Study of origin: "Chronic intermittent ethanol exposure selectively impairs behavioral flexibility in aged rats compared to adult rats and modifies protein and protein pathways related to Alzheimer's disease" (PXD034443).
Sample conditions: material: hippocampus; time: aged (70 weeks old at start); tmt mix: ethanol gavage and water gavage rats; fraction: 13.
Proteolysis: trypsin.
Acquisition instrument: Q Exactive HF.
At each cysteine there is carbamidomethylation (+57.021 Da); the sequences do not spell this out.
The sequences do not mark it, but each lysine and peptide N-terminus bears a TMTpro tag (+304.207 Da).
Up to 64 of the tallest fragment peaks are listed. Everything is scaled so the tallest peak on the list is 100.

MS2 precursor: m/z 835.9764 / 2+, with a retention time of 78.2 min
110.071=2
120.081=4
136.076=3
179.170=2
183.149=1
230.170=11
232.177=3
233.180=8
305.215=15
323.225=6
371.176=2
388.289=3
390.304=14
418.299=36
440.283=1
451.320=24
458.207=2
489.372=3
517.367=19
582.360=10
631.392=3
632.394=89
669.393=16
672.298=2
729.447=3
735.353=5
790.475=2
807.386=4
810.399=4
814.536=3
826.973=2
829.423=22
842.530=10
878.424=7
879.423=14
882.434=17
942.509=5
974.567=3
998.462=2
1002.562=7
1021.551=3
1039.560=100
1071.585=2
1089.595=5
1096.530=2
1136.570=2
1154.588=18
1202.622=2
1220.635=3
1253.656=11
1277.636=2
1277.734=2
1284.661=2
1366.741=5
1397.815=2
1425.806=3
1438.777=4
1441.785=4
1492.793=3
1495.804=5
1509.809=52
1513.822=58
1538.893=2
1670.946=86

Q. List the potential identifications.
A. LVDPLCSMK
Confidence: 0.99
Other candidates: none

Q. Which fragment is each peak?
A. {"y1": 451.32, "y2": 582.36, "y3": 669.39, "y4": 829.42, "y5": 942.51, "y6": 1039.56, "y7": 1154.59, "y8": 1253.66, "b1": 418.30, "b2": 517.37, "b3": 632.39, "b4": 729.45, "b5": 842.53, "b6": 1002.56, "b7": 1089.60, "b8": 1220.64, "y6-H2O": 1021.55, "y7-H2O": 1136.57, "b7-H2O": 1071.59, "b8-H2O": 1202.62, "a1": 390.30, "a2": 489.37, "a5": 814.54, "a6": 974.57, "p-H2O++": 826.97, "p": 1670.95, "internal-PLC": 371.18, "internal-PLCS": 458.21, "cleaved tag": 305.22}